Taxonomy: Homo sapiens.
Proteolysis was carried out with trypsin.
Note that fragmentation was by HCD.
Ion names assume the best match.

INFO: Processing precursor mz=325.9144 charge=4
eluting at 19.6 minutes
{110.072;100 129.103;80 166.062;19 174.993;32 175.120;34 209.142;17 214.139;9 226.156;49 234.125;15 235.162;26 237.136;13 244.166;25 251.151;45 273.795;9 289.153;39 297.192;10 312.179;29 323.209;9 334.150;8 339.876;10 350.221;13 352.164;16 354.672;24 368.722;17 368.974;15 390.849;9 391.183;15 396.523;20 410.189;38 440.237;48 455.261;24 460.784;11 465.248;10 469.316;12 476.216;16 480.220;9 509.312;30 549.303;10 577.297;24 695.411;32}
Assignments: 110.072 [immonium H] | 175.120 [y1] | 209.142 [int(HV-CO)] | 237.136 [int(HV)] | 251.151 [b2] | 289.153 [y4 2+] | 312.179 [y2] | 350.221 [b3] | 352.164 [int(HVD)] | 354.672 [y5 2+] | 396.523 [y9 3+] | 410.189 [y6-NH3 2+] | 440.237 [y3] | 465.248 [b4] | 476.216 [y7 2+] | 480.220 [int(HVDQ)] | 577.297 [y4]
Suggested sequence: IHVDQMHQHR, 99%
Mods: none | Chemical formula: C54H85N21O15S | Theoretical neutral mass: 1299.6255 Da | Order not shown by the fragments: none